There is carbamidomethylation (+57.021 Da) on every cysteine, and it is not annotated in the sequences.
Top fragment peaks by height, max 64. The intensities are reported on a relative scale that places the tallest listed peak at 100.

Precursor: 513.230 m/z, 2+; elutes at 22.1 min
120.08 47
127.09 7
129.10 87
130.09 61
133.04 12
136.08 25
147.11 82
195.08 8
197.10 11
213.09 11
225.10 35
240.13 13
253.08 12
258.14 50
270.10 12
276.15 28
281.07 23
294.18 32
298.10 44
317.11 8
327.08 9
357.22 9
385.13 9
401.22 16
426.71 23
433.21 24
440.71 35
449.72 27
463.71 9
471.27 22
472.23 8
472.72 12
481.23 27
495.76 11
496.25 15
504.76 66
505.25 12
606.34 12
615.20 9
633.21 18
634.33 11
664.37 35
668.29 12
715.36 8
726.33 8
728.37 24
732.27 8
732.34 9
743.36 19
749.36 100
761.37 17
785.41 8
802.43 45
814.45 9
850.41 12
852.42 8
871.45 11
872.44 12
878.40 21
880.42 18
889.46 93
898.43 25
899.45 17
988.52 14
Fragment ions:
ion	m/z
y(1)	147.11
y(2)	294.18
y(6)	728.37
y(7)^2	433.21
b(2)	298.10
b(3)	385.13
b(5)	633.21
b(5)^2	317.11
y(1)-H2O	129.10
y(1)-NH3	130.09
y(6)-CH4SO	664.37
y(7)-CH4SO^2	401.22
b(5)-H2O	615.20
b(6)-CH4SO	668.29
a(1)	133.04
a(2)	270.10
parent-CH4SO^2	481.23
immonium F	120.08
ID: CHSTM[Oxidation]VFK, probability 0.99
Formula: C43H68N12O13S2; Monoisotopic mass: 1024.4470 Da; Cleavages seen: 6 of 7; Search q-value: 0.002; Observed mass: 1024.445 Da

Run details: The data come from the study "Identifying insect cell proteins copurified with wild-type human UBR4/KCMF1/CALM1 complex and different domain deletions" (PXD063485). Material from Trichoplusia ni was analysed. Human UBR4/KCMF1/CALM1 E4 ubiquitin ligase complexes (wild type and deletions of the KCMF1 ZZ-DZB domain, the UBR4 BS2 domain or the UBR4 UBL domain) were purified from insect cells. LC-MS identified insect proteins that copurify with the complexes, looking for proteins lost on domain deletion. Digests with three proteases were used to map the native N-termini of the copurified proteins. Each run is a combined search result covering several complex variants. Experimental condition: strain: High Five cells; material: purified recombinant human UBR4/KCMF1/CALM1 complex with copurified insect proteins; extract: HisTrap affinity and size-exclusion purification. The digestion used trypsin. Measured on Orbitrap Exploris 480 (HCD).